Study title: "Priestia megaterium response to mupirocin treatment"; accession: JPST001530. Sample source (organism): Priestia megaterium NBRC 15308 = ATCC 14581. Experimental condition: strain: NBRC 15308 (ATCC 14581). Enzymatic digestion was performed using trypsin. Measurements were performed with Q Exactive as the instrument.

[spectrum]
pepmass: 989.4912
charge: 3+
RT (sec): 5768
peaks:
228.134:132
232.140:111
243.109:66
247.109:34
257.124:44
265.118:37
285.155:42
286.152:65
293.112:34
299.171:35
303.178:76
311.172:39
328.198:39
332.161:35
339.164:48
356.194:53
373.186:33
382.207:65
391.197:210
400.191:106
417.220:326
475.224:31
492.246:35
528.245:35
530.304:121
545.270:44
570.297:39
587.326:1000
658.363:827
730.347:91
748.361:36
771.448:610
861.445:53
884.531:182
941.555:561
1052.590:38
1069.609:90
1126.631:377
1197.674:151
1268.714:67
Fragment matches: 232.140 y2 +GR | 303.178 y3 +A | 417.220 y4 +N | 530.304 y5 +I | 587.326 y6 +G | 658.363 y7 +A | 771.448 y8 +L | 884.531 y9 +L | 941.555 y10 +G | 1069.609 y11 +Q | 1126.631 y12 +G | 1197.674 y13 +A | 1268.714 y14 +A | 228.134 b2 +NL | 391.197 b3 +Y | 492.246 b4 +T | 748.361 b7 +AGQ | 861.445 b8 +I | 286.152 y3-NH3 | 400.191 y4-NH3 | 570.297 y6-NH3 | 1052.590 y11-NH3 | 373.186 b3-H2O | 545.270 b5-H2O | 730.347 b7-H2O | 243.109 internal-GQG | 247.109 internal-YT-H2O | 257.124 internal-AGQ | 265.118 internal-YT | 285.155 internal-ING | 293.112 internal-YE | 299.171 internal-GQI | 356.194 internal-QIN
First choice: NLYTAGQINGTSGYEEAAGQGLLAGINAGR
Assignment confidence: near certain, 99%
Modifications: none
Theoretical neutral mass: 2965.4530 Da
Precursor error: -0.4 ppm
Explained intensity: 95%
Bonds covered: 18 of 29
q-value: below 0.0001
From protein: tRNA uridine 5-carboxymethylaminomethyl modification enzyme MnmG (gidA, A0A0B6AUX7)
Location: 364-393
Neutral mass: 2965.452 Da
Order not shown by the fragments: N1-L2, A5-Q7, N9-E16, G29-R30